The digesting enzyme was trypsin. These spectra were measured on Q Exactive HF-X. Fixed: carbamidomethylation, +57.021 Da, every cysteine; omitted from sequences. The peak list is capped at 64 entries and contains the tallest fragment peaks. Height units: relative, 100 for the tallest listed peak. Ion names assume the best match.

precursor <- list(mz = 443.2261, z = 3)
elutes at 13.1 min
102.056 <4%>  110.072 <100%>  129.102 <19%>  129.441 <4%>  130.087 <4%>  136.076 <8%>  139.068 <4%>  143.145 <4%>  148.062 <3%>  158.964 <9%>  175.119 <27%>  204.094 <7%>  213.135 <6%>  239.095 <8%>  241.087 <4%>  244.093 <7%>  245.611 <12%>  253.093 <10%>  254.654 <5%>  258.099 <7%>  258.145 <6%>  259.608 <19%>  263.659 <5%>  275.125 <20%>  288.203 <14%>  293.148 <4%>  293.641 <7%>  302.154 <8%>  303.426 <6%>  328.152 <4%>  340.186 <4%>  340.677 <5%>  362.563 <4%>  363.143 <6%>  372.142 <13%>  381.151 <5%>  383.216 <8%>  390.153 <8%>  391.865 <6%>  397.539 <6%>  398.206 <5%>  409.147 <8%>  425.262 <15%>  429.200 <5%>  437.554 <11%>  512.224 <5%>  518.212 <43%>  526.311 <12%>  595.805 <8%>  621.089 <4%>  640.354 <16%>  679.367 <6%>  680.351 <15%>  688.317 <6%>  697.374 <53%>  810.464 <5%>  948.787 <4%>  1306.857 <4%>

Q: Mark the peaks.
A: y1+ +R at 175.119, y2+ +L at 288.203, y3+ +H at 425.262, y3++ at 213.135, y4+ +T at 526.311, y4++ at 263.659, y5+ +N at 640.354, y6+ +G at 697.374, y7+ +I at 810.464, y10++ +HDQ at 595.805, y10+++ at 397.539, b2+ +HH at 275.125, b3+ +D at 390.153, b4+ +Q at 518.212, b4++ at 259.608, b6+ +IG at 688.317, y4-H2O++ at 254.654, y6-H2O+ at 679.367, y6-NH3+ at 680.351, y6-H2O++ at 340.186, y6-NH3++ at 340.677, b3-H2O+ at 372.142, b9-NH3++ at 512.224, precursor-NH3+++ at 437.554, internal DQ at 244.093, internal HD at 253.093, internal HDQ at 381.151, immonium H at 110.072

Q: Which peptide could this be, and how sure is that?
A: HHDQIGNTHLR
Conf.: 0.99